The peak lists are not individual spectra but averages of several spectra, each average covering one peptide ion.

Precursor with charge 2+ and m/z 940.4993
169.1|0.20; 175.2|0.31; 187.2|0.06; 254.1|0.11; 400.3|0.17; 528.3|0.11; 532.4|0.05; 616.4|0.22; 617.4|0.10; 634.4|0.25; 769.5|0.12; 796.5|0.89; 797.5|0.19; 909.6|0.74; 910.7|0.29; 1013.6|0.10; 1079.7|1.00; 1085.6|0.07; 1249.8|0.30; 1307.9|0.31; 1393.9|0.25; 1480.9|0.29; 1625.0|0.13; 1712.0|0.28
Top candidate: APSGSSSGGLGIIYPFLTR
Posterior probability: 0.99
Modifications: none
Molecular formula: C85H134N22O26
Bonds covered: 9 of 18
Order not fixed by the main ion series: A1-P2, G4-S5, S7-G8, G9-L10, G11-I12, Y14-T18
Fragment assignments:
175.2: y1
796.5: y6
909.6: y7
1079.7: y9
1249.8: y11
1393.9: y13
1480.9: y14
1625.0: y16
1712.0: y17
169.1: b2
400.3: b5
616.4: y5-NH3 or y11-H2O²⁺
797.5: y6+i
910.7: y7+i

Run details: Taxon: Zea mays. Fragmentation was done with HCD. Fragment tolerance: 0.5 m/z.